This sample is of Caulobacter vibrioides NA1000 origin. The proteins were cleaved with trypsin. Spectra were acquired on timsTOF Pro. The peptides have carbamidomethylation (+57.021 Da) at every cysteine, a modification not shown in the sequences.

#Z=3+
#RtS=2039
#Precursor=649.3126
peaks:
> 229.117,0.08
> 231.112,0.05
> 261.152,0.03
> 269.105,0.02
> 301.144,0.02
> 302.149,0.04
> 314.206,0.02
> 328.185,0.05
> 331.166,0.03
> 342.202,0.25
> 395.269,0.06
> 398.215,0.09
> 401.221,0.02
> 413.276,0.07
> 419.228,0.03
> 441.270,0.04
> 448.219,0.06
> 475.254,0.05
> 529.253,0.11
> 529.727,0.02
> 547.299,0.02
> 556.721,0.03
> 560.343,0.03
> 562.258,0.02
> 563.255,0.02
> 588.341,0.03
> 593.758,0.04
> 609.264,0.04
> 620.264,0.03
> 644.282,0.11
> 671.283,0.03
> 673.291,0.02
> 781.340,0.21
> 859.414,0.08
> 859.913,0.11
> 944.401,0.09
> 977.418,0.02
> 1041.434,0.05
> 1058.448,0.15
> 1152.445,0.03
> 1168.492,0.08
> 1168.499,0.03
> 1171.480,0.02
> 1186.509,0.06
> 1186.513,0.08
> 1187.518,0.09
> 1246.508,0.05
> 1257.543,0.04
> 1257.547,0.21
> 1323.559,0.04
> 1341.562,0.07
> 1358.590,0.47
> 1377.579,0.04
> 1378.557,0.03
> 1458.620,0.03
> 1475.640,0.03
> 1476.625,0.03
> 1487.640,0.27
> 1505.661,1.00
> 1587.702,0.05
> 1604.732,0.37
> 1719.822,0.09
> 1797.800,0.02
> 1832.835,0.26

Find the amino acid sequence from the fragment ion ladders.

Precursor neutral mass is 1944.916 Da (m/z 649.3126, charge state 3+).

The y series goes from the C-terminus, and its starting value is water plus a proton (19.018):
y(n) 398.215: +379.197 = a gap that this step does not resolve
y(n) 529.253: +131.038 = M
y(n) 644.282: +115.029 = D
y(n) 781.340: +137.058 = H
y(n) 944.401: +163.061 = Y
y(n) 1058.448: +114.047 = N
y(n) 1186.509: +128.061 = Q
y(n) 1257.543: +71.034 = A
y(n) 1358.590: +101.047 = T
y(n) 1505.661: +147.071 = F
y(n) 1604.732: +99.071 = V
y(n) 1832.835: +228.103 = maybe D + L/I, or E + V, or M + P, or N + N; order not shown
From: last y ion; to: whole peptide (MH+); difference: 113.09 = L/I

Take a proton (1.007) as the start and read the b series from the N-terminus:
b2 229.117: +228.110 = maybe D + L/I, or E + V, or M + P; order not shown
b3 342.202: +113.085 = L/I
b4 441.270: +99.068 = V
b5 588.341: +147.071 = F

b 229.117 plus y 1832.835 differs from the neutral mass plus two protons by 115.02 = D

Partial sequence: LDLVFTAQNYHDM(379.197 Da). Leu and Ile weigh the same, so both are written L.

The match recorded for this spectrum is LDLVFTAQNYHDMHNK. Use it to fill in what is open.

HNK weighs 379.197, for the gap of 379.197.
Whole peptide: calculated 1944.915 Da, measured 1944.916.

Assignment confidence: 0.99
Labelled peaks: b2 = 229.12; MH internal = 269.11; a3 = 314.21; DLV internal = 328.19; b3 = 342.20; y3 = 398.22; a4 = 413.28; VFTA internal = 419.23; b4 = 441.27; FTAQ internal = 448.22; DLVF internal = 475.25; y4 = 529.25; y8^2 = 529.73; a5 = 560.34; b5 = 588.34; y9^2 = 593.76; y10-H2O^2 = 620.26; y5 = 644.28; y11-NH3^2 = 671.28; y6 = 781.34; y14^2 = 859.41; y14^2 iso1 = 859.91; y7 = 944.40; y8 = 1058.45; y9-H2O = 1168.50; y9 = 1186.51; y9 iso1 = 1187.52; y10 = 1257.54; y11-NH3 = 1341.56; y11 = 1358.59; y12-H2O = 1487.64; y12 = 1505.66; y13-NH3 = 1587.70; y13 = 1604.73; y15 = 1832.84